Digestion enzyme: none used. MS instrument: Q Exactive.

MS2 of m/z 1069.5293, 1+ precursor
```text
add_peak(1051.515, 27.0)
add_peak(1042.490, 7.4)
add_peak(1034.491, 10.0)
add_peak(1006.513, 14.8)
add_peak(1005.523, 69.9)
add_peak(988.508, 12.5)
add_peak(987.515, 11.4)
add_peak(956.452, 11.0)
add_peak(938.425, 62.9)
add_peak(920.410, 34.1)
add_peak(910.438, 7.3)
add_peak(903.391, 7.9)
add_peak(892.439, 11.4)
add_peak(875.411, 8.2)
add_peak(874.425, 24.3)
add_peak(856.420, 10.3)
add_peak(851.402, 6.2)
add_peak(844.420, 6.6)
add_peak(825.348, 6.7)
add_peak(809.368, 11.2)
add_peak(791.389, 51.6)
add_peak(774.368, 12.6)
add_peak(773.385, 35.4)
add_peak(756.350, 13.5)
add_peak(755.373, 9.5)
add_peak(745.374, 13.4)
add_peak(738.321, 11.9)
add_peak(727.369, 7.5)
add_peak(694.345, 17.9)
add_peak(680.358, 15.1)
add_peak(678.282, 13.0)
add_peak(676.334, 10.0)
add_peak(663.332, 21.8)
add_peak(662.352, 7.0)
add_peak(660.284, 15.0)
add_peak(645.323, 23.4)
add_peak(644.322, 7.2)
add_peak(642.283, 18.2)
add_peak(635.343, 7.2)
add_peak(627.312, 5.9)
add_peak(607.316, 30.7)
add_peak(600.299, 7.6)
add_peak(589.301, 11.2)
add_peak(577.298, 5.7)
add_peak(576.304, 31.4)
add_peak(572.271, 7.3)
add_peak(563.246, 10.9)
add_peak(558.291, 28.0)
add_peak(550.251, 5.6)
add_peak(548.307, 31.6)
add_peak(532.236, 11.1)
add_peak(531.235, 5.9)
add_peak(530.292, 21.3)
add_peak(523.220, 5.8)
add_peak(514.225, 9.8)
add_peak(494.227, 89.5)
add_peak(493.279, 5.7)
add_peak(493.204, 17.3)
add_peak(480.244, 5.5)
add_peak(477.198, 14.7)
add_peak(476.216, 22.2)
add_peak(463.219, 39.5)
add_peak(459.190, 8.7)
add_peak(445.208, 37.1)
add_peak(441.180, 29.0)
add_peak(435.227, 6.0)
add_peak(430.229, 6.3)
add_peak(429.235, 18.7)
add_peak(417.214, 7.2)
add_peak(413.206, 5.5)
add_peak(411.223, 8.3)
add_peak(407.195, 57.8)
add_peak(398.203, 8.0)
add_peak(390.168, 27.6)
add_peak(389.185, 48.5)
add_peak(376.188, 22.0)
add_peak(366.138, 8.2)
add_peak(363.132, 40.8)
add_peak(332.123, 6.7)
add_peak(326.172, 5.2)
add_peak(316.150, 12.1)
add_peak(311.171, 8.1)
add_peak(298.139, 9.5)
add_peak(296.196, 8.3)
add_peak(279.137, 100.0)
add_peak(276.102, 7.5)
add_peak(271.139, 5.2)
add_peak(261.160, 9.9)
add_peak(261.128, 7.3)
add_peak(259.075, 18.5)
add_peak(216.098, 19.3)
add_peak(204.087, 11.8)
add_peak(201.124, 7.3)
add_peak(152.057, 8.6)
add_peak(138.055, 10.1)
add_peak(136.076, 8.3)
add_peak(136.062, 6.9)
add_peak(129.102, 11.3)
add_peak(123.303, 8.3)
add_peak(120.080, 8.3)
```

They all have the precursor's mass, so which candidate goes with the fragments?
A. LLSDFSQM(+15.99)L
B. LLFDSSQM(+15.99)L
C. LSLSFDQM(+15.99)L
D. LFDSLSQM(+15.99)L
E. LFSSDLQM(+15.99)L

D. Ion matches (b and y): 9 for A, 8 for B, 8 for C, 14 for D and 10 for E.

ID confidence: 99%
Interpreted peaks:
ion	m/z
imm F	120.080
internal SL	201.124
internal SQ	216.098
y2-H2O	261.128
b2	261.160
internal QM(+15.99)	276.102
y2	279.137
internal DSL-H2O	298.139
internal DSL	316.150
internal SQM(+15.99)	363.132
b3	376.188
y3-H2O	389.185
y3	407.195
y4-CH4SO	430.229
a4	435.227
b4-H2O	445.208
b4	463.219
y4-H2O	476.216
y4-NH3	477.198
y4	494.227
a5	548.307
b5-H2O	558.291
b5	576.304
y5-H2O	589.301
y5	607.316
a6	635.343
b6-H2O	645.323
b6	663.332
y6-H2O	676.334
y6	694.345
y7-CH4SO	745.374
b7-H2O	773.385
b7-NH3	774.368
b7	791.389
y7	809.368
b8-CH4SO	874.425
y8-CH4SO	892.439
a8	910.438
b8-H2O	920.410
b8	938.425
y8	956.452
precursor-CH4SO	1005.523
precursor-H2O	1051.515